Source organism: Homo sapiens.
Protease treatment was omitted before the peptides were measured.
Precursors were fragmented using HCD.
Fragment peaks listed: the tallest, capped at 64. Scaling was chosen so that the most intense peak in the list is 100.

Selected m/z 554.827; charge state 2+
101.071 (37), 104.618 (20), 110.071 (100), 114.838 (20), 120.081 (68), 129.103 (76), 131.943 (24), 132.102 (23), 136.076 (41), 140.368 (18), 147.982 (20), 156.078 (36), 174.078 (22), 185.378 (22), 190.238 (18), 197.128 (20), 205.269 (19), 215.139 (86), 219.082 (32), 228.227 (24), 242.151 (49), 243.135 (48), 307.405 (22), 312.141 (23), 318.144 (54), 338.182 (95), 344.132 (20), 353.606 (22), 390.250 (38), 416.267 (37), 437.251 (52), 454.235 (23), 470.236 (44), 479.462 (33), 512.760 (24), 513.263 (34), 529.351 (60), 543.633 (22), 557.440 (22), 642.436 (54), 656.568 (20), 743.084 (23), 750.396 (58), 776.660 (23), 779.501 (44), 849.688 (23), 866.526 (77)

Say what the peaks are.
y_1 +L = 132.102, y_3 +RQ = 416.267, y_4 +I = 529.351, y_5 +I = 642.436, y_6 +H = 779.501, y_6^2+ = 390.250, y_7 +S = 866.526, b_2 +EL = 243.135, y_2-18 = 242.151, a_2 = 215.139, int LSH = 338.182, Q immonium = 101.071, H immonium = 110.071

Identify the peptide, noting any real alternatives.
ELSHIIRQL
How sure: confident

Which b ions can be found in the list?
b2.

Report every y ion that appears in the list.
y1, y3, y4, y5, y6 and y7.